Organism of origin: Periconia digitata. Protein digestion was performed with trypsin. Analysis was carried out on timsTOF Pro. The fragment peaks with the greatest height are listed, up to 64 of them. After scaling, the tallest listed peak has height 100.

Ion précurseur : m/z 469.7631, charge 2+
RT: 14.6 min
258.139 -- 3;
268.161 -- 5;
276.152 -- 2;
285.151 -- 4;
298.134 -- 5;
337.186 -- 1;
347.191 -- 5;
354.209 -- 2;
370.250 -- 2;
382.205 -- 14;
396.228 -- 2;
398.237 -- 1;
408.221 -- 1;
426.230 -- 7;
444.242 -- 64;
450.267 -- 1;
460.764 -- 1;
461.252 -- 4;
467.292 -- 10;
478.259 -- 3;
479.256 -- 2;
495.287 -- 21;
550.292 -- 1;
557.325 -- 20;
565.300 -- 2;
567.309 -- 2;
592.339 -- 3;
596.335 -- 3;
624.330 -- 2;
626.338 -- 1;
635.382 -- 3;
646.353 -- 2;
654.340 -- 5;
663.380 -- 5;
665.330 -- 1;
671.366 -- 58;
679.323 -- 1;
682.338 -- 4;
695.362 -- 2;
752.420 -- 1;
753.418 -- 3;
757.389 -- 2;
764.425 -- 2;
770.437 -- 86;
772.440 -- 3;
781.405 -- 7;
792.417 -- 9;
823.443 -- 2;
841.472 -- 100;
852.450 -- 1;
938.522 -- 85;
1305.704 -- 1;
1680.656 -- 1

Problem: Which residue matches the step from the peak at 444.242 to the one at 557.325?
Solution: Difference 113.083, in line with leucine or isoleucine (L/I) (residue mass 113.084).

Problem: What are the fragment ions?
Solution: 276.152 [y2] | 347.191 [y3] | 444.242 [y4] | 557.325 [y5] | 671.366 [y6] | 770.437 [y7] | 841.472 [y8] | 268.161 [b3] | 382.205 [b4] | 495.287 [b5] | 592.339 [b6] | 663.380 [b7] | 792.417 [b8] | 258.139 [y2-H2O] | 426.230 [y4-H2O] | 654.340 [y6-NH3] | 752.420 [y7-H2O] | 753.418 [y7-NH3] | 478.259 [b5-NH3] | 646.353 [b7-NH3] | 354.209 [a4] | 467.292 [a5] | 635.382 [a7] | 764.425 [a8] | 460.764 [precursor-H2O(2+)] | 461.252 [precursor-NH3(2+)] | 938.522 [precursor] | 285.151 [int(AVN)] | 398.237 [int(AVNI)]

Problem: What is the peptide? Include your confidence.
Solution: PAVNIPAEK [99%]

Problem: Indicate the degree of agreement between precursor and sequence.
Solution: m/z calculated: 469.7689. Resulting error: -12.4 ppm.

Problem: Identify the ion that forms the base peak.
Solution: mz=841.472; ion=y8; description=the last 8 residues (AVNIPAEK), charge 1+